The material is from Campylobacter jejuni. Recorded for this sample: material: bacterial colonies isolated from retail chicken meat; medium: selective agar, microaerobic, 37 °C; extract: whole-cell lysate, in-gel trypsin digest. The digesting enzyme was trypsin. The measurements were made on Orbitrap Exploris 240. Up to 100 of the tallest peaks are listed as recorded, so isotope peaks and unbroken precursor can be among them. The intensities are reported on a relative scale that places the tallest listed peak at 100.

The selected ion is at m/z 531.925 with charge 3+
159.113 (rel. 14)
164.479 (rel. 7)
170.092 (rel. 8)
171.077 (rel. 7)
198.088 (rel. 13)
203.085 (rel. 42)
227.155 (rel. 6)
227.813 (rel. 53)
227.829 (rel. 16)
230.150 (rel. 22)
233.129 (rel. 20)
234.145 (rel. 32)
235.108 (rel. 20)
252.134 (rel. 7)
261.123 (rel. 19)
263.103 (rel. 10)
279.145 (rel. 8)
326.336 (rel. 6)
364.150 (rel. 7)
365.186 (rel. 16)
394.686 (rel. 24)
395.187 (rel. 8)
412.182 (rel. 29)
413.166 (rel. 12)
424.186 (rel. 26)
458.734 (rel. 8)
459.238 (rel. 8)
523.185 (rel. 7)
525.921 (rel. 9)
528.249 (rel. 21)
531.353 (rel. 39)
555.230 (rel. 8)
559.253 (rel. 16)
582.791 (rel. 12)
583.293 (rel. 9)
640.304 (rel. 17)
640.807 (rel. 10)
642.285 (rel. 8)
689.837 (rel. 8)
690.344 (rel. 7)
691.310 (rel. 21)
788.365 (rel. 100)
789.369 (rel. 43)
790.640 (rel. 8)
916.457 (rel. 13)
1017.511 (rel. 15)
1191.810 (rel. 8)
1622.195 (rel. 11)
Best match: QSVDFTKPYYMSK
Estimated probability: 99%
Molecular formula: C73H108N16O22S
Bonds covered: 10 of 12
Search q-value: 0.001
Protein's organism: Campylobacter jejuni
Measured neutral mass: 1592.753 Da
Matched peaks: b2-18 = 198.088; internal-TK = 230.150; internal-PY-28 = 233.129; y2 = 234.145; internal-DF-28 = 235.108; internal-PY = 261.123; internal-DF = 263.103; internal-DFT = 364.150; y3 = 365.186; y6^2 = 394.686; y6^2 13C = 395.187; b4-18 = 412.182; b4-17 = 413.166; internal-PYY = 424.186; y7^2 = 458.734; y7^2 13C = 459.238; prec-18^3 = 525.921; y4 = 528.249; internal-PYYM = 555.230; b5-18 = 559.253; y9^2 = 582.791; y9^2 13C = 583.293; y10^2 = 640.304; y10^2 13C = 640.807; y11^2 = 689.837; y11^2 13C = 690.344; y5 = 691.310; y6 = 788.365; y6 13C = 789.369; y7 = 916.457; y8 = 1017.511